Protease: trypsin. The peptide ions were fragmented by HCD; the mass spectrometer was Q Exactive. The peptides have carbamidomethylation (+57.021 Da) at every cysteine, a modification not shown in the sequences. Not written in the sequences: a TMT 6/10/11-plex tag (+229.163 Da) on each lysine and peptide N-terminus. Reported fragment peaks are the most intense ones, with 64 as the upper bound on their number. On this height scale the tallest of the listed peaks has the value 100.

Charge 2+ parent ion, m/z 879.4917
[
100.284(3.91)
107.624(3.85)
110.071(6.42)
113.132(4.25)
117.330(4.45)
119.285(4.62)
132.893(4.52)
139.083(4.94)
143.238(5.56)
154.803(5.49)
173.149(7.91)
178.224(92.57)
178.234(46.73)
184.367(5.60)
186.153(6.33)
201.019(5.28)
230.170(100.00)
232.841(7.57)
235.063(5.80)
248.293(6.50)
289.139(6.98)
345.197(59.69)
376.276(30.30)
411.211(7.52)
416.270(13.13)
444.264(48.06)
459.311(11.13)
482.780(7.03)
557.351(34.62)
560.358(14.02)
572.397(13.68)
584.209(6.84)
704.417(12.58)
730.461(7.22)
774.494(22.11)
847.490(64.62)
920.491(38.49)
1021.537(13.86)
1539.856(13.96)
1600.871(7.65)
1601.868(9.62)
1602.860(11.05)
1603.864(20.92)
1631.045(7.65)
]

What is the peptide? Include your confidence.
DVLFTDTITM(+15.99)K
Match confidence: confident
Could also be: none

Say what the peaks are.
376.276 -> y1 | 345.197 -> b1 | 444.264 -> b2 | 557.351 -> b3 | 704.417 -> b4 | 920.491 -> b6 | 1021.537 -> b7 | 459.311 -> y2-64 | 560.358 -> y3-64 | 774.494 -> y5-64 | 416.270 -> a2 | 847.490 -> parent-64^2 | 230.170 -> whole tag

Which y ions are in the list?
y1.

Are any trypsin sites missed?
Missed cleavages: none.

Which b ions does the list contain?
b1, b2, b3, b4, b6 and b7.

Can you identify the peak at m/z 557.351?
The peak at m/z 557.351 is the ion b3, which here means the first 3 residues (DVL), charge 1+.